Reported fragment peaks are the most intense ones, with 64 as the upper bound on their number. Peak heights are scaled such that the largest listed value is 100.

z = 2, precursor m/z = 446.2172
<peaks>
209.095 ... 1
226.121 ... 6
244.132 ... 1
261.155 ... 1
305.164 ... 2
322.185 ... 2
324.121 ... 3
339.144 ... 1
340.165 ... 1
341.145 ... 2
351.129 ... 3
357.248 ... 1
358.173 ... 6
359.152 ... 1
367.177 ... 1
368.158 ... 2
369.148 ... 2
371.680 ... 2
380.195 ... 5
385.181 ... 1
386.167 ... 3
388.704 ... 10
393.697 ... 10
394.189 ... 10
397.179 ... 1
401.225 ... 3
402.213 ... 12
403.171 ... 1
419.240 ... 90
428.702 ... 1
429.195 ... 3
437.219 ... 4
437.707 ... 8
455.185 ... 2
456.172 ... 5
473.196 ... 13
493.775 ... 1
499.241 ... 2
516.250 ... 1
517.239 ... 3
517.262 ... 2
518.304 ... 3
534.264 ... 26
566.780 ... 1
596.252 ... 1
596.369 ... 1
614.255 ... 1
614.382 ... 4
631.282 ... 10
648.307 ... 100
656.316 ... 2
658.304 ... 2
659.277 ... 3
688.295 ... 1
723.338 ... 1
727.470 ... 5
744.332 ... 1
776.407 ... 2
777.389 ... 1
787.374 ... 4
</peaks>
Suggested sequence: DKNDPFR
Conf.: firm
Competing matches: none
Modified residues: none; Chemical formula: C38H58N12O13; Matched intensity: 78%; Bonds covered: 5 of 6; Residues the ladder does not order: F6-R7
Fragment annotation: 322.185 y2, 419.240 y3, 534.264 y4, 648.307 y5, 776.407 y6, 388.704 y6 2+, 244.132 b2, 358.173 b3, 473.196 b4, 305.164 y2-NH3, 401.225 y3-H2O, 402.213 y3-NH3, 516.250 y4-H2O, 517.239 y4-NH3, 631.282 y5-NH3, 380.195 y6-NH3 2+, 226.121 b2-H2O, 340.165 b3-H2O, 341.145 b3-NH3, 455.185 b4-H2O, 456.172 b4-NH3, 437.219 precursor-H2O 2+, 437.707 precursor-NH3 2+

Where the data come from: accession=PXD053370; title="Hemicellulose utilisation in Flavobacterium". Taxonomy: Flavobacterium sp. F52. The sample: strain: DSM2064 (UW101); material: whole cells; medium: minimal A medium with xyloglucan. Digestion enzyme: trypsin. The instrument used was Orbitrap Fusion.